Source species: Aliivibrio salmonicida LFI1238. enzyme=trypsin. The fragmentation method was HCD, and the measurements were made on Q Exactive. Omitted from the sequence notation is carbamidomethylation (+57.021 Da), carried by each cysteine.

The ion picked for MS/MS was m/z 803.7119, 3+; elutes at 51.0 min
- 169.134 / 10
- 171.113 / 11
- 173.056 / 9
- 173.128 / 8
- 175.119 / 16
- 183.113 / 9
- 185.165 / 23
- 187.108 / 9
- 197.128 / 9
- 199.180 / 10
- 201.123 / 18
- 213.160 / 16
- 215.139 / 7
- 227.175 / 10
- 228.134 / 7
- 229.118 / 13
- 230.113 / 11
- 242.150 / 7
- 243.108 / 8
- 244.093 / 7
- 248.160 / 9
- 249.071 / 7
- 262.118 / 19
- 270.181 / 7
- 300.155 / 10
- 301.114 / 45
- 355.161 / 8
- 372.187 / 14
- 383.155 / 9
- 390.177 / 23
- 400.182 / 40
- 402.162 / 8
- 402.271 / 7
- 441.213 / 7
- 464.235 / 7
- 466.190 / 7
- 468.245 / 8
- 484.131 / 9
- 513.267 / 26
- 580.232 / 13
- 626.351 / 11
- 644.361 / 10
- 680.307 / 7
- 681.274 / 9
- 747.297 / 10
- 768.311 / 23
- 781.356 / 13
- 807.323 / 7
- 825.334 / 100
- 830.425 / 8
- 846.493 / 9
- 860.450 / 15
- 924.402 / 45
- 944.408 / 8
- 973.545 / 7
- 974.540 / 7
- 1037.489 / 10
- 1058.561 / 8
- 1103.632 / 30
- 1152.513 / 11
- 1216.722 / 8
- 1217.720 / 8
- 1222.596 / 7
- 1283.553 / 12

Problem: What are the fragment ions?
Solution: y1 175.119, y3 466.190, y4 580.232, y5 681.274, y6 768.311, y7 825.334, y8 924.402, y9 1037.489, y10 1152.513, y11 1283.553, b2 173.056, b3 301.114, b4 400.182, b5 513.267, b6 626.351, y7-H2O 807.323, b4-NH3 383.155, a4 372.187, internal VI-CO 185.165, internal IT-H2O 197.128, internal II-CO 199.180, internal DI-CO 201.123, internal VI 213.160, internal IT 215.139, internal II 227.175, internal QV 228.134, internal DI 229.118, internal TQ 230.113, internal DQ 244.093, internal IVG 270.181, internal TQGD 402.162

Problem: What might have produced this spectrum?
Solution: GDQVIITQGDVMDIVGSTNCMR
Certainty: very high, 99%
Other candidates: -